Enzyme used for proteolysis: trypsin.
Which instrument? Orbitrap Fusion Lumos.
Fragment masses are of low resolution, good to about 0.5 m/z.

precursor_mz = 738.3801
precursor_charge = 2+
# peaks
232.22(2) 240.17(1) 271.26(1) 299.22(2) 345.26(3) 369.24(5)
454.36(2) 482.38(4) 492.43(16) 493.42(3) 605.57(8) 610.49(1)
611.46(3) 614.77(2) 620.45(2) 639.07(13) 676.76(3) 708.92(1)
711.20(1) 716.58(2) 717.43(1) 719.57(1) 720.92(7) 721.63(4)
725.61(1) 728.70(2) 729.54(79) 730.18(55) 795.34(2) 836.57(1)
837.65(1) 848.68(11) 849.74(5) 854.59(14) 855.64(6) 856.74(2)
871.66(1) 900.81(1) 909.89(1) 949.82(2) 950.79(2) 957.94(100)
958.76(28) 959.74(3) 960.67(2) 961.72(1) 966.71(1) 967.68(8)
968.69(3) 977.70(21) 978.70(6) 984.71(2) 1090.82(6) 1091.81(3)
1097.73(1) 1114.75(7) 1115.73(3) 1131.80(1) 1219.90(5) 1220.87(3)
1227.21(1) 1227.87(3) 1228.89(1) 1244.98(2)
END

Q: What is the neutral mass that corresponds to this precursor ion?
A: 1474.746 Da, found by subtracting 1.00728 from the m/z and multiplying the difference by 2.

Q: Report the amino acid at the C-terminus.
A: R (arginine).

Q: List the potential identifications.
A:
- QQEIENEIFLGR - secure

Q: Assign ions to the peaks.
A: y(3) at 345.26, y(4) at 492.43, y(5) at 605.57, y(7) at 848.68, y(8) at 977.70, y(9) at 1090.82, y(10) at 1219.90, b(8) at 984.71, b(10) at 1244.98, y(6)-H2O at 716.58, b(3)-NH3 at 369.24, b(4)-NH3 at 482.38, b(5)-NH3 at 611.46, b(7)-NH3 at 854.59, b(8)-NH3 at 967.68, b(9)-NH3 at 1114.75, b(10)-NH3 at 1227.87, parent-H2O^2+ at 729.54, y(4) isotope at 493.42, y(6)-H2O isotope at 717.43, y(7) isotope at 849.74, b(7)-NH3 isotope at 855.64, b(8)-NH3 isotope at 968.69, y(8) isotope at 978.70, y(9) isotope at 1091.81, b(9)-NH3 isotope at 1115.73, y(10) isotope at 1220.87, b(10)-NH3 isotope at 1228.89

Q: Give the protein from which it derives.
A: Band 7 domain-containing protein (SELMODRAFT_227516, D8R202), residues 263 to 274; number of other genes with the same peptide: 1.

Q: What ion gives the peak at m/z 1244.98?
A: The peak at m/z 1244.98 comes from b(10), that is, the first 10 residues (QQEIENEIFL), charge 1+.